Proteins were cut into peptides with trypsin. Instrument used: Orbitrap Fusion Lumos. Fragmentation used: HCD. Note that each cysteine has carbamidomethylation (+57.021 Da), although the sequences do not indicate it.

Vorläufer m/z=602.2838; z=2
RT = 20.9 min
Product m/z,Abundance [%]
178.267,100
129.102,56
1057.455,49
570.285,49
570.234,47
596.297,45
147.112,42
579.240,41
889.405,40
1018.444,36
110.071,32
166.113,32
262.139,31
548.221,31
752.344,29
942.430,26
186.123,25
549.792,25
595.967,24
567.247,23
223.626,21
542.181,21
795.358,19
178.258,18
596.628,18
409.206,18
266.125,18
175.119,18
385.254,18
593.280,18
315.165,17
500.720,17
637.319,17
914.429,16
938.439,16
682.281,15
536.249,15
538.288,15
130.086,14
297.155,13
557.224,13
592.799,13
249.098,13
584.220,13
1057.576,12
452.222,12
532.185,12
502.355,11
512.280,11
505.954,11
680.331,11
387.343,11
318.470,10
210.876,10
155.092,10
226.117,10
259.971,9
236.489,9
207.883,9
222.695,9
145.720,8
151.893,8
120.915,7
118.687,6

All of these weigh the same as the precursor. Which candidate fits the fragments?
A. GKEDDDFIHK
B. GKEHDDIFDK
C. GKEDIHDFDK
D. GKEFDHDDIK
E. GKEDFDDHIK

B
How many b and y ions match? 6 for A, 15 for B, 11 for C, 6 for D and 7 for E.

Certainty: 99%
Ion assignments:
110.07  Imm-H
129.10  y1-H2O+
130.09  y1-NH3+
147.11  y1+
186.12  b2+
262.14  y2+
297.16  b3-H2O+
315.17  b3+
409.21  y3+
452.22  b4+
500.72  y8-H2O++
567.25  b5+
593.28  p-H2O++
637.32  y5+
682.28  b6+
752.34  y6+
795.36  b7+
889.41  y7+
914.43  a8+
942.43  b8+
1018.44  y8+
1057.46  b9+